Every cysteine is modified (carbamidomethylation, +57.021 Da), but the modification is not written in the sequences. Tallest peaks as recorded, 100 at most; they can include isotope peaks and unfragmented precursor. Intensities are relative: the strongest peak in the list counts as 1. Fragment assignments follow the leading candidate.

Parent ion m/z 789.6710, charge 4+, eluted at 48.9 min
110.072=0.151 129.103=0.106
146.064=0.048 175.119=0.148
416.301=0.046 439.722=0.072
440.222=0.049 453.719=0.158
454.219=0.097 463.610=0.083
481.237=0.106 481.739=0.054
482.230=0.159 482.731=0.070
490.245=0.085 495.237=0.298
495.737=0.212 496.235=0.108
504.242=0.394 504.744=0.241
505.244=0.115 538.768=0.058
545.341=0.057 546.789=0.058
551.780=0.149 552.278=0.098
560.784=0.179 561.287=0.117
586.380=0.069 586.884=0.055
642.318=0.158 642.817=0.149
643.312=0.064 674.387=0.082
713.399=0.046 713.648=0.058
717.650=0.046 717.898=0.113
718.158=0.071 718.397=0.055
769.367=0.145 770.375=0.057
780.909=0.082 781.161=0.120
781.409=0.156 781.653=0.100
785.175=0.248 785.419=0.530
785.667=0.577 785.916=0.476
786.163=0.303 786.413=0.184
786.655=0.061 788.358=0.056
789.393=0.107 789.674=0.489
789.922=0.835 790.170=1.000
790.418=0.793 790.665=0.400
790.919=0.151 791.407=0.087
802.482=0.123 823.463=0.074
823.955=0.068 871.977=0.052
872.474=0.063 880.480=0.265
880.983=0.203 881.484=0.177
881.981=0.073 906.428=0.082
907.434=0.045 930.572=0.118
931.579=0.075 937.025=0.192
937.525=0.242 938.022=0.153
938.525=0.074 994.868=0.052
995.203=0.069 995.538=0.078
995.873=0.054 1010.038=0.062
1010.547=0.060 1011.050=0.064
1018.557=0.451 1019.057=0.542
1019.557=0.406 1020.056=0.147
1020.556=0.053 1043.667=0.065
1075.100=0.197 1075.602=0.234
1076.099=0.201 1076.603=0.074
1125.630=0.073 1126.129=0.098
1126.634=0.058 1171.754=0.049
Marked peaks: 175.119 y1 | 416.301 y3 | 545.341 y4 | 674.387 y5 | 802.482 y6 | 930.572 y7 | 1043.667 y8 | 1171.754 y9 | 586.380 y9^2 | 823.463 y13^2 | 880.480 y14^2 | 937.025 y15^2 | 1018.557 y16^2 | 1075.100 y17^2 | 1125.630 y18^2 | 717.650 y23^4 | 994.868 y24^3 | 769.367 b6 | 906.428 b7 | 453.719 b7^2 | 504.242 b8^2 | 560.784 b9^2 | 642.318 b10^2 | 871.977 y14-NH3^2 | 1010.038 y16-NH3^2 | 495.237 b8-H2O^2 | 551.780 b9-H2O^2 | 146.064 a1 | 785.175 parent-H2O^4 | 785.419 parent-NH3^4 | 789.674 parent^4 | 505.244 internal YINN | 110.072 imm(H) | 454.219 b7^2 iso1 | 495.737 b8-H2O^2 iso1 | 496.235 b8-H2O^2 iso2 | 504.744 b8^2 iso1 | 552.278 b9-H2O^2 iso1 | 561.287 b9^2 iso1 | 586.884 y9^2 iso1 | 642.817 b10^2 iso1 | 717.898 y23^4 iso1 | 770.375 b6 iso1 | 785.667 parent-NH3^4 iso1 | 785.916 parent-NH3^4 iso2 | 786.163 parent-NH3^4 iso3 | 789.922 parent^4 iso1 | 790.170 parent^4 iso2 | 790.418 parent^4 iso3 | 872.474 y14-NH3^2 iso1 | 880.983 y14^2 iso1 | 881.484 y14^2 iso2 | 881.981 y14^2 iso3 | 907.434 b7 iso1 | 931.579 y7 iso1 | 937.525 y15^2 iso1 | 938.022 y15^2 iso2 | 938.525 y15^2 iso3 | 995.203 y24^3 iso1 | 995.538 y24^3 iso2 | 995.873 y24^3 iso3 | 1010.547 y16-NH3^2 iso1 | 1011.050 y16-NH3^2 iso2 | 1019.057 y16^2 iso1 | 1019.557 y16^2 iso2 | 1020.056 y16^2 iso3 | 1075.602 y17^2 iso1 | 1076.099 y17^2 iso2 | 1076.603 y17^2 iso3 | 1126.129 y18^2 iso1 | 1126.634 y18^2 iso2
Matches:
- [Acetyl]-MDIRPNHTIYINNMNDKIKKEELKR, probability 0.99
PTMs: acetylation on the N-terminus
Calculated mass: 3154.6380 Da
Error: +5.4 ppm
Protein match: U2 small nuclear ribonucleoprotein B'' (SNRPB2, P08579)
Residues: 1-25
Neutral mass: 3154.655 Da
Residues the ladder does not order: I3-N6, N13-D16, L23-K24

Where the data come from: The sample derives from Homo sapiens. Recorded for this sample: extract: whole proteome; method: triplex SILAC (light/medium/heavy), basic reversed-phase fractionation, Q Exactive; silac mix: light DMSO, medium lenalidomide 1 uM, heavy lenalidomide 10 uM; fraction: 14. The peptides result from digestion with trypsin. Spectra were acquired by HCD fragmentation.